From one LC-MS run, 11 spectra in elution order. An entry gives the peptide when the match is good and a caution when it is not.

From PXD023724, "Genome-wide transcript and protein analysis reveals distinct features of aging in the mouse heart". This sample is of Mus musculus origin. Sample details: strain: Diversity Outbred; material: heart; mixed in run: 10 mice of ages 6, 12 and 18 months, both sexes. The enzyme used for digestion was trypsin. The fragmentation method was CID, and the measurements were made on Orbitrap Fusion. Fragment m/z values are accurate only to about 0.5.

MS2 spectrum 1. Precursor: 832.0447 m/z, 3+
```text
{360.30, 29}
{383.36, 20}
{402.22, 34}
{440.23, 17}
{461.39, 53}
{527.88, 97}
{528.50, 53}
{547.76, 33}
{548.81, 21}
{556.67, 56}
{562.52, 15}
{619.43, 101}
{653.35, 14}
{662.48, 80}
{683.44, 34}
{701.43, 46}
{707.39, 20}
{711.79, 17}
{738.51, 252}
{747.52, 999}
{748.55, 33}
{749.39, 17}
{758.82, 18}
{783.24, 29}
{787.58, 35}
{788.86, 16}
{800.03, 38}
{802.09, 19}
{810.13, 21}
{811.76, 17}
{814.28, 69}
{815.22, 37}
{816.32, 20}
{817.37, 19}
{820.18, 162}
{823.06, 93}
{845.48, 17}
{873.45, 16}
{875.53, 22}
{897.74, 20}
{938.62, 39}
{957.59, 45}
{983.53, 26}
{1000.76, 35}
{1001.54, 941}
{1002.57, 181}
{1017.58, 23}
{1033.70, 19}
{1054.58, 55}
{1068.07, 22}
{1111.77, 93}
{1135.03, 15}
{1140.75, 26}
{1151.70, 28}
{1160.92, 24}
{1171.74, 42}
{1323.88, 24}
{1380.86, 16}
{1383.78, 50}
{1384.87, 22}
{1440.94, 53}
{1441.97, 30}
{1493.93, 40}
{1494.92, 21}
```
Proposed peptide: [TMT6plex]-GDP[Oxidation]GEDGQP[Oxidation]GPDGPP[Oxidation]GPAGTTGQR (moderate, 70%)
Peak labels:
360.30	y3
402.22	b2
461.39	y4
527.88	y11++
556.67	y12++
619.43	y6
662.48	y14++
701.43	b5
738.51	y16-H2O++
747.52	y16++
787.58	y8
938.62	b18++
957.59	y10
983.53	b8-H2O
1001.54	b8
1002.57	b8 M+1
1017.58	b20++
1054.58	y11
1068.07	b21++
1111.77	y12
1151.70	b23-H2O++
1171.74	b10
1323.88	y14
1380.86	y15
1383.78	b12
1384.87	b12 M+1
1493.93	y16
1494.92	y16 M+1

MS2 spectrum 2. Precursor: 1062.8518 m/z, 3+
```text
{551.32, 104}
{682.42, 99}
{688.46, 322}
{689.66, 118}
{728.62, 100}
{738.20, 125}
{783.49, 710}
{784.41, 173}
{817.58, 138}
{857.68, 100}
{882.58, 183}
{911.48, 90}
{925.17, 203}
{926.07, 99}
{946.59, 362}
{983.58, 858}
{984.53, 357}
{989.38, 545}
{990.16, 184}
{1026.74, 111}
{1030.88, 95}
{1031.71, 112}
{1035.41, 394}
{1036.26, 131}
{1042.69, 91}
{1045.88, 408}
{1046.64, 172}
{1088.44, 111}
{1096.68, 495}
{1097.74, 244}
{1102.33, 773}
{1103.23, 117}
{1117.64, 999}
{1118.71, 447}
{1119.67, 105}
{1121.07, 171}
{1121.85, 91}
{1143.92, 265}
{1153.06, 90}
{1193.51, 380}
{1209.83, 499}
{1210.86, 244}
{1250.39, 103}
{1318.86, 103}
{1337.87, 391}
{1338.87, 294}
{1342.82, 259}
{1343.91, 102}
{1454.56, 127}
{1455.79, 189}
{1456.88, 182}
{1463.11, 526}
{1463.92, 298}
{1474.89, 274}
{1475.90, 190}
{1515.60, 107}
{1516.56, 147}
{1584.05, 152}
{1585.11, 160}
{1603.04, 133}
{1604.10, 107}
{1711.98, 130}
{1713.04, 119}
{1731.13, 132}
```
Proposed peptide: [TMT6plex]-LTEDEEGNPQLQQHQ[Deamidated]LITVTMSSDSR (very weak, 35%); else [TMT6plex]-LTEDEEGNPQLQ[Deamidated]QHQLITVTMSSDSR (very weak, 25%); else [TMT6plex]-LTEDEEGNPQLQQ[Deamidated]HQLITVTMSSDSR (very weak, 15%); else [TMT6plex]-LTEDEEGN[Deamidated]PQLQQHQLITVTMSSDSR (very weak, 10%)
Same sequence; the site is what is uncertain.
Protein match: Pyruvate dehydrogenase protein X component, mitochondrial (Pdhx, Q8BKZ9); Residues: 451-476
Peak labels for the first candidate:
551.32	y5
682.42	y6
688.46	b4
783.49	y7
784.41	y7 M+1
817.58	b5
857.68	y15-H2O++
882.58	y8
925.17	b14++
946.59	b6
983.58	y9
984.53	y9 M+1
989.38	b15++
1026.74	y18-H2O++
1035.41	y18++
1045.88	b16++
1096.68	y10
1097.74	y10 M+1
1117.64	b8
1118.71	b8 M+1
1121.07	y20++
1209.83	y11
1210.86	y11 M+1
1250.39	y22++
1318.86	b21++
1342.82	b10
1343.91	b10 M+1
1454.56	b24-H2O++
1455.79	b11
1456.88	b11 M+1
1463.11	b24++
1584.05	b12
1585.11	b12 M+1
1711.98	b13
1713.04	b13 M+1

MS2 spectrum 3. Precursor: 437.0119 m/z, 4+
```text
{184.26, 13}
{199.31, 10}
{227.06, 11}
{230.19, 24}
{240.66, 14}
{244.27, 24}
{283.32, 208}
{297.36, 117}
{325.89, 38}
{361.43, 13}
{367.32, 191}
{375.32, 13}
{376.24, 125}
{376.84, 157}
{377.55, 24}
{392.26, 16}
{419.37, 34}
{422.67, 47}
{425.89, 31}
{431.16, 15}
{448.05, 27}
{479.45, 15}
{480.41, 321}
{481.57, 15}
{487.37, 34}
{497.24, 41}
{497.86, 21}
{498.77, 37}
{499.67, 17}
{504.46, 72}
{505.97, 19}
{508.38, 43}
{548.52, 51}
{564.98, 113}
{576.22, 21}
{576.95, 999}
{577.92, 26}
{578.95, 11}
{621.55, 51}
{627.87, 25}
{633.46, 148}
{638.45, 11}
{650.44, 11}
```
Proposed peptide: [TMT6plex]-HLLGVEDLLQK[TMT6plex] plus a sodium ion in place of a proton (+21.982 Da), site not determined (strong, 90%)
Protein match: Spectrin beta chain, non-erythrocytic 1 (Sptbn1, Q62261); Residues: 559-569
Peak labels:
297.36	b3++
325.89	b4++
367.32	b1
376.24	y1
480.41	b2
481.57	b2 M+1
487.37	y2-NH3
498.77	y6++
504.46	y2
508.38	b7++
548.52	y7++
564.98	b8++
576.95	y8++
621.55	b9++
633.46	y9++

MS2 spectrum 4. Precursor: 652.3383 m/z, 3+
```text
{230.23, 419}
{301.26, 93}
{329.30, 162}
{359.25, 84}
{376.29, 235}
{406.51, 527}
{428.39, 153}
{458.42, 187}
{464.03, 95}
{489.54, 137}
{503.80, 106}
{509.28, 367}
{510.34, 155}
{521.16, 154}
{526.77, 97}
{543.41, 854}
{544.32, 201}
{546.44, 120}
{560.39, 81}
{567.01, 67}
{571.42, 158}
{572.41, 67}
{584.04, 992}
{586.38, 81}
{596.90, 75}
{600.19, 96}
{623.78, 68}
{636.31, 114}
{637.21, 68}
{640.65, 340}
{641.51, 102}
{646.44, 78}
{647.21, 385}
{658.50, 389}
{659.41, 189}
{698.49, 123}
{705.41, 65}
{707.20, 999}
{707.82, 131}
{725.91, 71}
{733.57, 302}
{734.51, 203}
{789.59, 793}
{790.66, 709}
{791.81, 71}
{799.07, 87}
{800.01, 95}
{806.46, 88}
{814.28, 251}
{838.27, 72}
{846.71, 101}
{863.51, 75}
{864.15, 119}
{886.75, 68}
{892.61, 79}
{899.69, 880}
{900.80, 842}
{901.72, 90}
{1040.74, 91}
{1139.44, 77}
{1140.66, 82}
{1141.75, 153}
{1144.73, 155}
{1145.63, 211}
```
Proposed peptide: [TMT6plex]-VVDDWANDGWGLK[TMT6plex] + a sodium ion in place of a proton (+21.982 Da) (site open) (strong, 90%)
Protein match: Calnexin (Canx, P35564); Residues: 447-459
Peak labels:
301.26	a1
329.30	b1
376.29	y1
428.39	b2
458.42	b6++
464.03	y6++
489.54	y2
521.16	y7++
543.41	b3
544.32	b3 M+1
546.44	y3
584.04	b8++
646.44	prec-H2O+++
658.50	b4
659.41	b4 M+1
705.41	b10++
707.20	y10++
789.59	y5
814.28	y12++
1040.74	y7

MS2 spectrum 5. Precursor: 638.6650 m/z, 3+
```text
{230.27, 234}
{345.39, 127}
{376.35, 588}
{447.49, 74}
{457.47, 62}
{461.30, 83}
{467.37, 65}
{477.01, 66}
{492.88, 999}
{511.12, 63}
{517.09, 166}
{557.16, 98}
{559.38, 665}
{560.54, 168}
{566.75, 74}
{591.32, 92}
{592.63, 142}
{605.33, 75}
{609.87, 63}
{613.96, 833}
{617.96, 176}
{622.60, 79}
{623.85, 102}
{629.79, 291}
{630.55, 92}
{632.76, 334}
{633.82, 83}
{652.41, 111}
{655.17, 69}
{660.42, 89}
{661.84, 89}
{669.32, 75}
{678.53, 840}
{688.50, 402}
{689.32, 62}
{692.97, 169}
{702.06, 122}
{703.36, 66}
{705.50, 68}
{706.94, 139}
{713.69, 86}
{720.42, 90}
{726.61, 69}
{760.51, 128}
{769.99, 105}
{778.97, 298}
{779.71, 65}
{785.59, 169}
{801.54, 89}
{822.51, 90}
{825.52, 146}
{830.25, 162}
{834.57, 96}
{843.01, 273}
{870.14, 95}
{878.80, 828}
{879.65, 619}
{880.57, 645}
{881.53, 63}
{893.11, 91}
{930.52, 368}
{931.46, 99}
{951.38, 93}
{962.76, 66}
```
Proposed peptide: not identified

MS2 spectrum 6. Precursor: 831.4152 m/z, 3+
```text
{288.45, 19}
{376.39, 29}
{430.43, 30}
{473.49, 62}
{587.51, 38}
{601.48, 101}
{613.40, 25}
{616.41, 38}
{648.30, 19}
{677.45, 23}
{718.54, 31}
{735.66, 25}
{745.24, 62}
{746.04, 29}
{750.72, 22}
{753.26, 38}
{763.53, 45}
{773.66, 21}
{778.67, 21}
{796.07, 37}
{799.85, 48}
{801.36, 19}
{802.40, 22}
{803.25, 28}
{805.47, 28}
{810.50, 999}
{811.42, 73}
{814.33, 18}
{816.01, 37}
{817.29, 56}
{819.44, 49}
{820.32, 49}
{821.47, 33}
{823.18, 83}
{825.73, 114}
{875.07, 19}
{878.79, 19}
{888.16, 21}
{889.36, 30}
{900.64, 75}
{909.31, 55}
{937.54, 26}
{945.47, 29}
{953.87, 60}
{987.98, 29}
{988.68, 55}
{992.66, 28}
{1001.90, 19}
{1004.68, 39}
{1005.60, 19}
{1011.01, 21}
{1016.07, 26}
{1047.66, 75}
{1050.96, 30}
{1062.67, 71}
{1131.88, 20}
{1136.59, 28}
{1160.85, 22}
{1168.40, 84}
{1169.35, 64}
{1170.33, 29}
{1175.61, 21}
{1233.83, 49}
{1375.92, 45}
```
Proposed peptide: not identified

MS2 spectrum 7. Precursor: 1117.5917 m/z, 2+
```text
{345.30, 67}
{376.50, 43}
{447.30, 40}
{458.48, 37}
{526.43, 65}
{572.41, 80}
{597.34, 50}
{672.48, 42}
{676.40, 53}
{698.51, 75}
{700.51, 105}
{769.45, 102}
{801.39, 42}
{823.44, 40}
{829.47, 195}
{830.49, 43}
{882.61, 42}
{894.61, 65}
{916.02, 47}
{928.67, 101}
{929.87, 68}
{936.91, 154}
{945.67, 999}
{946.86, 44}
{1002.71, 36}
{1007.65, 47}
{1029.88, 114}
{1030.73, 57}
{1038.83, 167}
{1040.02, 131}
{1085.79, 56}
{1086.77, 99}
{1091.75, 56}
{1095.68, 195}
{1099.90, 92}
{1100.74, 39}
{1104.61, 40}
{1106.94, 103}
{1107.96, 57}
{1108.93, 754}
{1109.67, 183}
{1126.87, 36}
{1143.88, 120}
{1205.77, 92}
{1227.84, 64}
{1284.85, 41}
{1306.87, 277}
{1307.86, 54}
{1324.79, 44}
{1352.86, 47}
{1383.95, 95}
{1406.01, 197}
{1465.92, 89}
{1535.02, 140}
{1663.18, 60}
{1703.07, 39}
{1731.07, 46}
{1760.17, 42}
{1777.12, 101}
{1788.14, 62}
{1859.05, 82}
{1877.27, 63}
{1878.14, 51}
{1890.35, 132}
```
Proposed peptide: unidentified

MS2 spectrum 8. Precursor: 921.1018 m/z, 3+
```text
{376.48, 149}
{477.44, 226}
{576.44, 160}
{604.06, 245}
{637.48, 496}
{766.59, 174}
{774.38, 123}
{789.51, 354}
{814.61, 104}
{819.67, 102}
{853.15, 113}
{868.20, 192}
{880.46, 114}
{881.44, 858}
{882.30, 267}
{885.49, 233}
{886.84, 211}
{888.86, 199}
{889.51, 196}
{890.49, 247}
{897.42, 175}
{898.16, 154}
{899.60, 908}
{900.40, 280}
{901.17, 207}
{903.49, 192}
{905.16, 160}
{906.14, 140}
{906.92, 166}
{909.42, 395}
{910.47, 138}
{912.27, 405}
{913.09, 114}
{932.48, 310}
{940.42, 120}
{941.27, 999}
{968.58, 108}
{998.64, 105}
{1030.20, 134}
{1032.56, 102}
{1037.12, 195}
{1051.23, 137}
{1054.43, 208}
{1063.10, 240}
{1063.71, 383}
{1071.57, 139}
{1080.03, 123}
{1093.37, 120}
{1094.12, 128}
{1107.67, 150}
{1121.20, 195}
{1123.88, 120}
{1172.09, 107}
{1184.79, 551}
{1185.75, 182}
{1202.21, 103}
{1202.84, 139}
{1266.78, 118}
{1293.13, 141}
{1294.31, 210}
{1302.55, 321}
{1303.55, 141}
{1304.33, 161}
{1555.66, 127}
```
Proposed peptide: [TMT6plex]-EYDEDSPGGNFDFFSNLVTK[TMT6plex] plus a sodium ion in place of a proton (+21.982 Da), site not determined (strong, 90%)
Protein match: Epimerase family protein SDR39U1 (Sdr39u1, Q5M8N4); Residues: 119-138
Peak labels:
376.48	y1
477.44	y2
576.44	y3
637.48	b3
789.51	b12++
881.44	b5
882.30	b5 M+1
890.49	y6
897.42	y14++
941.27	y15++
968.58	b6
998.64	y16++
1037.12	b16++
1063.10	y17++
1184.79	y8
1185.75	y8 M+1
1202.21	y19++

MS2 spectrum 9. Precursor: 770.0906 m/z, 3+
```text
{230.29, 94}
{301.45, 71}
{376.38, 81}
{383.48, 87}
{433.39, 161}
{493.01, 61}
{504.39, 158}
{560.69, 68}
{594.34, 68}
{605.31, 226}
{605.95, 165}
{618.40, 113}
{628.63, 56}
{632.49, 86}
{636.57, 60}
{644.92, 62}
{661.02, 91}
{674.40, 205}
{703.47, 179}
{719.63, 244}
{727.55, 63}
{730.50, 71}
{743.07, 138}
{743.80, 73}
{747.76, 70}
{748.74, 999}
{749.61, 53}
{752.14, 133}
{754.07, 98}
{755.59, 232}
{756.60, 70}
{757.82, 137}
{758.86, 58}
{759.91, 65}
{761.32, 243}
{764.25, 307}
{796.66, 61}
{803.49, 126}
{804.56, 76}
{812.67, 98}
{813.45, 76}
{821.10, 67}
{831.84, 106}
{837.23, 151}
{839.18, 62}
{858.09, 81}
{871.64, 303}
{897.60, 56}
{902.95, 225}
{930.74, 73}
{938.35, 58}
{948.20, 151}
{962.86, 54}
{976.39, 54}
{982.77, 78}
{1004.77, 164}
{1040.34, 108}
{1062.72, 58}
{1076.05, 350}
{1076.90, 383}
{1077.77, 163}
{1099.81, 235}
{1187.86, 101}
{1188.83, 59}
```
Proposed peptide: none found

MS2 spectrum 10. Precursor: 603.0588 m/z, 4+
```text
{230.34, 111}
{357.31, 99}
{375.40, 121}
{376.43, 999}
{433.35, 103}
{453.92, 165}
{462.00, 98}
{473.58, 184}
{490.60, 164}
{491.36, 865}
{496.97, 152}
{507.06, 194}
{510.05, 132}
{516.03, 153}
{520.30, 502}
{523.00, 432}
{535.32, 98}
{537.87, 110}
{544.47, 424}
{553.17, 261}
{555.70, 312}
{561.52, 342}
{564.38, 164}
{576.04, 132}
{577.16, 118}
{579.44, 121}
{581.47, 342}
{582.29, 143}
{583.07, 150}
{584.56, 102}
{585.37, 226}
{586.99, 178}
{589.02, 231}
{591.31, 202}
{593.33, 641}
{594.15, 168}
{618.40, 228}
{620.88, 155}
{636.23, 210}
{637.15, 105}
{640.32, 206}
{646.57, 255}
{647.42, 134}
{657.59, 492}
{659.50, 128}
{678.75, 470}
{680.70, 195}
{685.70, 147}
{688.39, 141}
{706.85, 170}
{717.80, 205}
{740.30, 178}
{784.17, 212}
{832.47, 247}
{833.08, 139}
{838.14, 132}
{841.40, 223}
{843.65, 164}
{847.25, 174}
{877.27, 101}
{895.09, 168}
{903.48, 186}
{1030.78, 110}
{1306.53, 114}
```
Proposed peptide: unknown

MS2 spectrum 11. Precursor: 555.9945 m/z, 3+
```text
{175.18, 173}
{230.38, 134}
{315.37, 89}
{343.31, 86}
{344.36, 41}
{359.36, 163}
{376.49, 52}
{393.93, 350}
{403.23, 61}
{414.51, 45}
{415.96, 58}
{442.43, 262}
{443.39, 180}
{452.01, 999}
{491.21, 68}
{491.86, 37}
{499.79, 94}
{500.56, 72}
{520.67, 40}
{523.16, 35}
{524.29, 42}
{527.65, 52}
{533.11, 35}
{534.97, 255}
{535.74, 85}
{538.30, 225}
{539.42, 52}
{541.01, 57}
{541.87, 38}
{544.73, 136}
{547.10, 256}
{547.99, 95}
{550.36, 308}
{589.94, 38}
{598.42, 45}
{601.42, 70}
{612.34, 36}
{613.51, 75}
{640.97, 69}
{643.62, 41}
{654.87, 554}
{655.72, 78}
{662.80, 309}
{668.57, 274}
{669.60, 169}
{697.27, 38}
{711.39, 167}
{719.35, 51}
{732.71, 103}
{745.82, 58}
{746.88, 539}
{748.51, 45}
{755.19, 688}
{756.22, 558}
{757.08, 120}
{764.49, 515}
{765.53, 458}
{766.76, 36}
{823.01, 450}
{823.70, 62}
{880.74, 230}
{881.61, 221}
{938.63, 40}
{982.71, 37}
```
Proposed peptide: [TMT6plex]-IVILPDYLEIAR with a sodium ion in place of a proton (+21.982 Da) (unlocalised) (strong, 90%)
Protein match: Ubiquitin carboxyl-terminal hydrolase 5 (Usp5, P56399); Residues: 122-133
Peak labels:
175.18	y1
315.37	a1
343.31	b1
359.36	y3
442.43	b2
452.01	b6++
499.79	y8++
550.36	prec-H2O+++
589.94	b8++
601.42	y5
654.87	b9++
662.80	y11++
668.57	b4
711.39	b10++
746.88	b11++
764.49	y6